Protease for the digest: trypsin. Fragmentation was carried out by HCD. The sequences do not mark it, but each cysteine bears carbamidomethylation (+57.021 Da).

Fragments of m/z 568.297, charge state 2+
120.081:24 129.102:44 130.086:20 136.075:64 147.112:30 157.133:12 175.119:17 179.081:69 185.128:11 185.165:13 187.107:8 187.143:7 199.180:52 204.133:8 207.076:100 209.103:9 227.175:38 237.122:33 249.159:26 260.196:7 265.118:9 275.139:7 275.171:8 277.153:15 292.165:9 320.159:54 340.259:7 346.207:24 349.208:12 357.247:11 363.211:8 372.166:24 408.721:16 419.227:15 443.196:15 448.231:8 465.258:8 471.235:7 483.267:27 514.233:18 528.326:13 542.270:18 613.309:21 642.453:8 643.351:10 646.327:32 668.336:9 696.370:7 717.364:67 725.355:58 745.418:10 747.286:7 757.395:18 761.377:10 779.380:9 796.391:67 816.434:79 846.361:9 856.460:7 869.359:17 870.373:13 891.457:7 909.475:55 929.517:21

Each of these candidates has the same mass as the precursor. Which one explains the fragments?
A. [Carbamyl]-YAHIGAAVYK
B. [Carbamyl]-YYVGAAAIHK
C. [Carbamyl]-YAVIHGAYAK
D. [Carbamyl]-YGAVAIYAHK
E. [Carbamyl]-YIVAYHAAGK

E ([Carbamyl]-YIVAYHAAGK). Per candidate, the matched b and y ions number 4 for A, 4 for B, 5 for C, 4 for D and 14 for E.

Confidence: confident, 99%
Fragment assignments: b1 207.076, y8 816.434, a1 179.081, y7 717.364, Imm-Y 136.075, b2 320.159, y1-H2O 129.102, y6 646.327, y1 147.112, y5 483.267, y4 346.207, int. AYH 372.166, y9 929.517, y1-NH3 130.086, y8 2+ 408.721, b3 419.227, a2 292.165, int. HA 209.103, y2-NH3 187.107, y2 204.133, y3 275.171, y9 2+ 465.258, int. VAYH 471.235